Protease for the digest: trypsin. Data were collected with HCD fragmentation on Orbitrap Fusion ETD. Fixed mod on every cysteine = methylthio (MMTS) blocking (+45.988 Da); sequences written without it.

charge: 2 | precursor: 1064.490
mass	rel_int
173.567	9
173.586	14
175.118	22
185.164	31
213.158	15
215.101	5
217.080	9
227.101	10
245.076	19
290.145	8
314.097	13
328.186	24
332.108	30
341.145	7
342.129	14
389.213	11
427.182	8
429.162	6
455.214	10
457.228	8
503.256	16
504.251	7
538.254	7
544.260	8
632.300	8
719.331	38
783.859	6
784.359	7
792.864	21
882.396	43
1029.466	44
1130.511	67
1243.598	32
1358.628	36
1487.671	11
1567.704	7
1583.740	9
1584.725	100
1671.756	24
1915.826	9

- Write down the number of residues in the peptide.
  Peptide length = 18 residues.

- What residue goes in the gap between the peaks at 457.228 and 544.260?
  The gap amounts to 87.032; the matching residue is serine (S) at residue mass 87.032.

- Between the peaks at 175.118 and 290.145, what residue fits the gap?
  Here the gap is 115.027, a match for aspartate (D) with its residue mass of 115.027.

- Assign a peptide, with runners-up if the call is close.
  LVDESPEN(+0.98)LTFYSENVDR [0.99]

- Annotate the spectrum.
  175.118 is y1, 185.164 is a2, 213.158 is b2, 215.101 is VD internal, 217.080 is ES internal, 227.101 is PE internal, 245.076 is DE internal, 290.145 is y2, 314.097 is DES-H2O internal, 328.186 is b3, 332.108 is DES internal, 342.129 is PEN(+0.98) internal, 389.213 is y3, 429.162 is DESP internal, 455.214 is PEN(+0.98)L internal, 457.228 is b4, 503.256 is y4, 544.260 is b5, 632.300 is y5, 719.331 is y6, 783.859 is y13-H2O 2+, 784.359 is y13-NH3 2+, 792.864 is y13 2+, 882.396 is y7, 1029.466 is y8, 1130.511 is y9, 1243.598 is y10, 1358.628 is y11, 1487.671 is y12, 1567.704 is y13-NH3, 1584.725 is y13, 1671.756 is y14, 1915.826 is y16

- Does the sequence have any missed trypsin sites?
  No site was missed.

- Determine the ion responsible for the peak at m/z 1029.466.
  At m/z 1029.466: y8, corresponding to the last 8 residues (FYSENVDR), charge 1+.

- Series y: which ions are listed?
  y1, y2, y3, y4, y5, y6, y7, y8, y9, y10, y11, y12, y13, y14 and y16.